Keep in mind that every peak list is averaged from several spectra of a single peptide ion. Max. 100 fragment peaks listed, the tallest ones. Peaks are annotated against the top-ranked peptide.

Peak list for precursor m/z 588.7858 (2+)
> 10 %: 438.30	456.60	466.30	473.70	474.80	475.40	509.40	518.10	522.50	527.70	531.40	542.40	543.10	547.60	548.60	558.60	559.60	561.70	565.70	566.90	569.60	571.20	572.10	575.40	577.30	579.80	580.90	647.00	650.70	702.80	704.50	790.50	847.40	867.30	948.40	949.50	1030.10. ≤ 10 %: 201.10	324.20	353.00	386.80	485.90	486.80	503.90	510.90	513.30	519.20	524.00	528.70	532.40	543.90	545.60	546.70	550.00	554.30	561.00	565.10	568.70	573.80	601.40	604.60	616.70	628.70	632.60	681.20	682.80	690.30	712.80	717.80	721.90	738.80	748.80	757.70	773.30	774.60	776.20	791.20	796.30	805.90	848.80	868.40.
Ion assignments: 438.30 -> y4, 509.40 -> y5 +A, 790.50 -> y8 +SGH, 847.40 -> y9 +G, 948.40 -> y10 +T, 474.80 -> y10++, 796.30 -> b9, 867.30 -> b10 +A, 773.30 -> y8-NH3, 513.30 -> b6-H2O, 201.10 -> a2, 531.40 -> b6 or y11++, 579.80 -> prec-H2O++, 868.40 -> b10 iso1, 949.50 -> y10 iso1
Candidate: DLTGSGHAGAYK
Match probability: 0.99
Chemical formula: C50H77N15O18; Bond coverage: 7 of 11; Order taken from the database: D1-L2, S5-H7, Y11-K12

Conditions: Sample species: Rattus norvegicus. MS2 fragmentation method: CID. Low-resolution MS/MS; allow 0.5 m/z on fragment masses.